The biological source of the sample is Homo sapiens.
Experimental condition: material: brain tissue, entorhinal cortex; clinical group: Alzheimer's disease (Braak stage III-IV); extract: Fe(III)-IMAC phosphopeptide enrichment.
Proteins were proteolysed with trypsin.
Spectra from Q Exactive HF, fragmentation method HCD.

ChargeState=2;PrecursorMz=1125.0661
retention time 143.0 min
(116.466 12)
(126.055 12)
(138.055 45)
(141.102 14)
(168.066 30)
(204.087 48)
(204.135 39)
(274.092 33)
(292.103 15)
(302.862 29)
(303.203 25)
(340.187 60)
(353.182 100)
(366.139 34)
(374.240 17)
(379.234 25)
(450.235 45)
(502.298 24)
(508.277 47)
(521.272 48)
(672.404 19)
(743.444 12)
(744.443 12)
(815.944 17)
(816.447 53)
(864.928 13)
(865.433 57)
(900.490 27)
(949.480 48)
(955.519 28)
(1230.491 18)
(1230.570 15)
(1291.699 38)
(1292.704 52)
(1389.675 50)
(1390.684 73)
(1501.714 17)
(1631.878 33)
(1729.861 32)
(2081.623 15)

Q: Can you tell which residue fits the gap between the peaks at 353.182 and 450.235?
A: Delta = 97.053; match: proline (P) (residue mass 97.053).

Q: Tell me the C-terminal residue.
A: Lysine, i.e. K.

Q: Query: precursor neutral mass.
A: In daltons, 2248.118, from (m/z − 1.00728) × 2.

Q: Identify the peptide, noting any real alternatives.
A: (pyro)-QLQPAPLEPLGS(ph)PDAGLGAAVGK
Certainty: 99%

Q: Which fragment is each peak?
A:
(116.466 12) unassigned
(126.055 12) unassigned
(138.055 45) unassigned
(141.102 14) unassigned
(168.066 30) unassigned
(204.087 48) unassigned
(204.135 39) y2
(274.092 33) unassigned
(292.103 15) unassigned
(302.862 29) unassigned
(303.203 25) y3
(340.187 60) internal PLE
(353.182 100) b3
(366.139 34) unassigned
(374.240 17) y4
(379.234 25) internal PAPL
(450.235 45) b4
(502.298 24) y6
(508.277 47) internal PAPLE
(521.272 48) b5
(672.404 19) y8
(743.444 12) y9
(744.443 12) unassigned
(815.944 17) y18-98^2
(816.447 53) unassigned
(864.928 13) y18^2
(865.433 57) unassigned
(900.490 27) unassigned
(949.480 48) unassigned
(955.519 28) y11
(1230.491 18) unassigned
(1230.570 15) unassigned
(1291.699 38) y15-98
(1292.704 52) y15-98 isotope
(1389.675 50) y15
(1390.684 73) y15 isotope
(1501.714 17) unassigned
(1631.878 33) unassigned
(1729.861 32) unassigned
(2081.623 15) unassigned

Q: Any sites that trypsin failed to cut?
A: No missed sites.